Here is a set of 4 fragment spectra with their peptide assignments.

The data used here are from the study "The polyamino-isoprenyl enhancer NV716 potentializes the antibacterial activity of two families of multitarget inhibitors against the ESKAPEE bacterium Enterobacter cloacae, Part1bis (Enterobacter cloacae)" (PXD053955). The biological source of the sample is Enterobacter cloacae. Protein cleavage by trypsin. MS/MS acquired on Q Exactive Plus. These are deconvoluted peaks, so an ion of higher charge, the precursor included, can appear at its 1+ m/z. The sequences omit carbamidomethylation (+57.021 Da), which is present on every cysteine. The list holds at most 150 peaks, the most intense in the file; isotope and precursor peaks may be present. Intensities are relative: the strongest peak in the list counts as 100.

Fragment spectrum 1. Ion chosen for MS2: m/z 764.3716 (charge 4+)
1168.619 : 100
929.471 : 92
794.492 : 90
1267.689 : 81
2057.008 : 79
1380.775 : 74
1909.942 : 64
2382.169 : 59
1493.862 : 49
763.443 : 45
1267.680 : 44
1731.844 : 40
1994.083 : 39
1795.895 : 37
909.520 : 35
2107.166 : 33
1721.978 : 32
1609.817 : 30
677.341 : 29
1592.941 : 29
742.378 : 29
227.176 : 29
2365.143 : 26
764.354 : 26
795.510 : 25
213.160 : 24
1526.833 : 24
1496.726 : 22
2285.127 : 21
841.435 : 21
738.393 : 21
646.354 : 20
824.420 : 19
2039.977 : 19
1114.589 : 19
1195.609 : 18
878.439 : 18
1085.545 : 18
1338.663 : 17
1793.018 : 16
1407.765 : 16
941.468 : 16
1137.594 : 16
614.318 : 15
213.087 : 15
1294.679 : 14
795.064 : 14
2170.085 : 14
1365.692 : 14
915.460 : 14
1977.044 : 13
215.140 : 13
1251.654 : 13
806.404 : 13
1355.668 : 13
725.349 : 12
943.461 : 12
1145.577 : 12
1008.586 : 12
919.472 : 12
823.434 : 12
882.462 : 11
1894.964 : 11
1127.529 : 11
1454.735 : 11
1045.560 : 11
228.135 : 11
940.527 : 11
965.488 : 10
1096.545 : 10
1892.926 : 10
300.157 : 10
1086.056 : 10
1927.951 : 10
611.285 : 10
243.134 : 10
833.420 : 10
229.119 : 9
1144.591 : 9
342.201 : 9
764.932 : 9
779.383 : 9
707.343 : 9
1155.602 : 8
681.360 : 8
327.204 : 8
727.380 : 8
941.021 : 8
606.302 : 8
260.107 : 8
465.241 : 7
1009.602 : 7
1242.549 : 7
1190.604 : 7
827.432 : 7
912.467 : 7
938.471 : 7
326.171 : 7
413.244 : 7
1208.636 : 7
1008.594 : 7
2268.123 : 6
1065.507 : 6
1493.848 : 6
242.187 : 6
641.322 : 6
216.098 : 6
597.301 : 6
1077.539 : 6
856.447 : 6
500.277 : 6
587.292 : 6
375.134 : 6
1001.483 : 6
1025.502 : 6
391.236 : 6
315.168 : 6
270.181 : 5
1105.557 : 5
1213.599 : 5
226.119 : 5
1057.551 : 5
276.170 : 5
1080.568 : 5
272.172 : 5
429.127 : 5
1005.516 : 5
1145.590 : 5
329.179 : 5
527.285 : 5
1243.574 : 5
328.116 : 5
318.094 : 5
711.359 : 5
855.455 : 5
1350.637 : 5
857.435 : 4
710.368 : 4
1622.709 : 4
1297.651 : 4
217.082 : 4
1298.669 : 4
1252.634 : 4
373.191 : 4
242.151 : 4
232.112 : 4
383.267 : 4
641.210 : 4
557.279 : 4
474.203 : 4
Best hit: LLESDDPDLFNWLMNHGKPADTELQR
Confidence: confident
Next best: none found
Chemical formula: C134H204N36O44S
Intensity explained: 27%
Bond coverage: 14 of 25
Identified fragments: y8 at 929.471 | y17 at 2057.008 | y16 at 1909.942 | y20 at 2382.169 | y15 at 1795.895 | y14 at 1609.817 | b2 at 227.176 | y20-NH3 at 2365.143 | y13 at 1496.726 | y19 at 2285.127 | y5 at 646.354 | y17-NH3 at 2039.977 | y10 at 1114.589 | y18++ at 1085.545 | y18 at 2170.085 | y12 at 1365.692 | y11 at 1251.654 | b10-H2O at 1127.529 | y16-NH3 at 1892.926 | y18++ isotope at 1086.056 | y8++ at 465.241 | b11-NH3 at 1242.549 | int PDL at 326.171 | y5-NH3++ at 315.168 | int DDP at 328.116 | int SDD at 318.094

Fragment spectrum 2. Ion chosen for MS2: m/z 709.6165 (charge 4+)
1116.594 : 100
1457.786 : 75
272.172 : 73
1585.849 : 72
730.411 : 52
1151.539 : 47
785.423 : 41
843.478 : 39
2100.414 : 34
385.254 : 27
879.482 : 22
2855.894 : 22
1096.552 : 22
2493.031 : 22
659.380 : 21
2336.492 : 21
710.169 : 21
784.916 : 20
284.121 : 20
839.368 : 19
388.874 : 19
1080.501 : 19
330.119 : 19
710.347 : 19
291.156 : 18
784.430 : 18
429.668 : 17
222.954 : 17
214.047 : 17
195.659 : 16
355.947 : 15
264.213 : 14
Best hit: SGPGETFYLQAVQEIVDSALAHHIPR
Confidence: fairly confident
Next best: none found
Chemical formula: C127H195N35O39
Intensity explained: 56%
Bond coverage: 10 of 25
Protein's organism: Enterobacter cloacae
Identified fragments: y10 at 1116.594 | y13 at 1457.786 | y2 at 272.172 | y14 at 1585.849 | y6 at 730.411 | b11 at 1151.539 | y3 at 385.254 | y5 at 659.380 | y14-NH3++ at 784.916 | b8 at 839.368 | b10 at 1080.501 | y14-H2O++ at 784.430

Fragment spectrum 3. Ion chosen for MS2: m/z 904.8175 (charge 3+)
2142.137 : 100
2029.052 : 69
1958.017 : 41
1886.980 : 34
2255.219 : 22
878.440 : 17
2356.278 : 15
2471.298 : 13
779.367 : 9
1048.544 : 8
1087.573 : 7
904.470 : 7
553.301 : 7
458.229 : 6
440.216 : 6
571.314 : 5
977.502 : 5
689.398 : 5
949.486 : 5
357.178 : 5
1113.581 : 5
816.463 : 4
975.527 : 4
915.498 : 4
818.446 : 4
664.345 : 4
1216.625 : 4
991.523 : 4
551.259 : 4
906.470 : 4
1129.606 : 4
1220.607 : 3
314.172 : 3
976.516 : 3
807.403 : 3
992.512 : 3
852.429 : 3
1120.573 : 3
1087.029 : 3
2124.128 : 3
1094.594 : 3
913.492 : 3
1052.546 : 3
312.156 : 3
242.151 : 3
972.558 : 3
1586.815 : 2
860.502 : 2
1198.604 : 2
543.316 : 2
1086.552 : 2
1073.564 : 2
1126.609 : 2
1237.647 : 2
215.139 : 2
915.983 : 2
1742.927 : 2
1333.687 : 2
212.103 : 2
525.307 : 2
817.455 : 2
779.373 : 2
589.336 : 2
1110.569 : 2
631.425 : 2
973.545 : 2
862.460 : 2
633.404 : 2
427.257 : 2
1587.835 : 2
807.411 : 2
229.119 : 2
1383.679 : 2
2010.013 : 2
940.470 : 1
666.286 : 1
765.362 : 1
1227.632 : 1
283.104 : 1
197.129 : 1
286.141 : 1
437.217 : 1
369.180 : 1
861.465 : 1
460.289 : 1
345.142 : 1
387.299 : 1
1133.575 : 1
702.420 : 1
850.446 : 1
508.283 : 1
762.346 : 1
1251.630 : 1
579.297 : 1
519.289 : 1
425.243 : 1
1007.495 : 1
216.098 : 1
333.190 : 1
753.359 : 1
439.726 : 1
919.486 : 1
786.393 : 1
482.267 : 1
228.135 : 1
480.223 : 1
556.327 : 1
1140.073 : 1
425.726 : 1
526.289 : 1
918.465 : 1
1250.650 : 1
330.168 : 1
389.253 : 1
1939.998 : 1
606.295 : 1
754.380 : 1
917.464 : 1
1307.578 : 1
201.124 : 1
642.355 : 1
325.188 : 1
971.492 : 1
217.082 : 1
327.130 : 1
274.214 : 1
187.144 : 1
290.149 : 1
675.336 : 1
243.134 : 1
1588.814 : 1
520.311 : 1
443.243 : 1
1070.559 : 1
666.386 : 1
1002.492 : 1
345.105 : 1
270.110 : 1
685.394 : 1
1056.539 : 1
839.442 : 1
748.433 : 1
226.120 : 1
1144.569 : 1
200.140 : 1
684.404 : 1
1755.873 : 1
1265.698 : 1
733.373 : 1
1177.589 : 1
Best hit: AGIDTIIAAGSRPGVIGDVMEGISVGTR
Confidence: confident
Next best: none found
Chemical formula: C115H198N34O39S
Intensity explained: 65%
Bond coverage: 18 of 27
Protein's organism: Enterobacter cloacae
Identified fragments: y22 at 2142.137 | y21 at 2029.052 | y20 at 1958.017 | y19 at 1886.980 | y23 at 2255.219 | y24 at 2356.278 | y25 at 2471.298 | y10 at 1048.544 | b6-H2O at 553.301 | b5 at 458.229 | b5-H2O at 440.216 | b6 at 571.314 | y7 at 689.398 | y9 at 949.486 | b4 at 357.178 | y18++ at 915.498 | y8 at 818.446 | y18-H2O++ at 906.470 | y12 at 1220.607 | y22-H2O at 2124.128 | int IDT-H2O at 312.156 | b3 at 242.151 | y16 at 1586.815 | a6 at 543.316 | b12 at 1126.609 | int TI at 215.139 | y17 at 1742.927 | y13 at 1333.687 | int ID at 229.119 | y25-NH3++ at 1227.632 | int TI-H2O at 197.129 | int GID at 286.141 | y5 at 519.289 | int AGS at 216.098 | y3 at 333.190 | int IDT at 330.168 | y20-H2O at 1939.998 | int IS at 201.124 | int DT at 217.082 | int TI-CO at 187.144 | b7-H2O at 666.386 | b7 at 684.404

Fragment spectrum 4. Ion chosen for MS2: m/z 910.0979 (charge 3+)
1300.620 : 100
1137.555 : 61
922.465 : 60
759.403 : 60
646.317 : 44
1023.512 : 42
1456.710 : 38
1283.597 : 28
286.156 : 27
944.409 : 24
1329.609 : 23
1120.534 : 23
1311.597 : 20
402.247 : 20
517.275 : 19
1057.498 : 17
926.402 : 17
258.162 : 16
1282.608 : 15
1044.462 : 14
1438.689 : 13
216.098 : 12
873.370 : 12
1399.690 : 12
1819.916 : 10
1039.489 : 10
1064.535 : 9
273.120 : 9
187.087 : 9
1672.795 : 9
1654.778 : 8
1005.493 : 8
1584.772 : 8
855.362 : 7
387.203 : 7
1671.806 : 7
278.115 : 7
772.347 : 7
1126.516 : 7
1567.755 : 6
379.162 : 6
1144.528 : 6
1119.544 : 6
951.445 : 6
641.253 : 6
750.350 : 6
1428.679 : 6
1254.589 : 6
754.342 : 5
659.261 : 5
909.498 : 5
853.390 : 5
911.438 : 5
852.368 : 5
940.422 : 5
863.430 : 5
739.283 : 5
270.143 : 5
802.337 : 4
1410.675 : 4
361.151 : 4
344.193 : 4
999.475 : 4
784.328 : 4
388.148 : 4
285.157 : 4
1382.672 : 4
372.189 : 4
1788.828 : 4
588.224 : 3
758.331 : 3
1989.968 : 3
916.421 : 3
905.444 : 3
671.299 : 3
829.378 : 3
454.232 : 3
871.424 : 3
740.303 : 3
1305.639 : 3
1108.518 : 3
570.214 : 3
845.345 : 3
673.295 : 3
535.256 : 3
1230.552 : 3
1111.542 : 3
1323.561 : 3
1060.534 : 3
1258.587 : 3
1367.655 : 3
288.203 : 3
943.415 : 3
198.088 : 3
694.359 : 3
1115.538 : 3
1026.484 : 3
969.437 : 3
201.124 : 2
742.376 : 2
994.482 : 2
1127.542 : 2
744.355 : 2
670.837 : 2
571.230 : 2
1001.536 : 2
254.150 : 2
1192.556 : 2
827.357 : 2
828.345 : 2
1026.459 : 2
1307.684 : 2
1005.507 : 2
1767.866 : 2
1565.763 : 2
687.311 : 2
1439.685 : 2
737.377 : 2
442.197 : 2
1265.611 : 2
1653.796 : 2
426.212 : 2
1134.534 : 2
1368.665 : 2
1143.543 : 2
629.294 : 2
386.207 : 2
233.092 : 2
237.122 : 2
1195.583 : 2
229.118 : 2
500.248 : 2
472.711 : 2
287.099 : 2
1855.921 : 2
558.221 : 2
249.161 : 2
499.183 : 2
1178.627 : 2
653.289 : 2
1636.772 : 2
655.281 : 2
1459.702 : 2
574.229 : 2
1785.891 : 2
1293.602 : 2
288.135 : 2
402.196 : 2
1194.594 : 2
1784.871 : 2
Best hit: VWTGGGDEAALSQGVYNTYIEDNLR
Confidence: confident
Next best: none found
Chemical formula: C119H178N32O42
Intensity explained: 76%
Bond coverage: 19 of 24
Identified fragments: y10 at 1300.620 | y9 at 1137.555 | y7 at 922.465 | y6 at 759.403 | y5 at 646.317 | y8 at 1023.512 | y12 at 1456.710 | y10-NH3 at 1283.597 | b2 at 286.156 | b10 at 944.409 | b14 at 1329.609 | y9-NH3 at 1120.534 | b14-H2O at 1311.597 | y3 at 402.247 | y4 at 517.275 | b11 at 1057.498 | b10-H2O at 926.402 | a2 at 258.162 | y10-H2O at 1282.608 | y12-H2O at 1438.689 | int SQ at 216.098 | b9 at 873.370 | y11 at 1399.690 | b11-H2O at 1039.489 | int SQG at 273.120 | y14 isotope at 1672.795 | y14-NH3 at 1654.778 | y8-H2O at 1005.493 | y13 at 1584.772 | b9-H2O at 855.362 | b3 at 387.203 | y14 at 1671.806 | int YN at 278.115 | b12-H2O at 1126.516 | y13-NH3 at 1567.755 | int YNT at 379.162 | b12 at 1144.528 | y9-H2O at 1119.544 | b15 at 1428.679 | b13-H2O at 1254.589 | b8 at 802.337 | b15-H2O at 1410.675 | int YNT-H2O at 361.151 | b8-H2O at 784.328 | int QGV at 285.157 | y11-NH3 at 1382.672 | int SQGV at 372.189 | b18-H2O at 1788.828 | a10 at 916.421 | y7-NH3 at 905.444 | b7 at 673.295 | y2 at 288.203 | int SQ-H2O at 198.088 | int LS at 201.124 | y6-NH3 at 742.376 | y15-NH3 at 1767.866 | y12-H2O isotope at 1439.685 | y14-H2O at 1653.796 | b4-H2O at 426.212 | y21-NH3++ at 1134.534 | y5-NH3 at 629.294 | int LSQG at 386.207 | y4-NH3 at 500.248 | int GGGD at 287.099 | y16 at 1855.921 | b7-H2O at 655.281 | int WT at 288.135 | y15 at 1784.871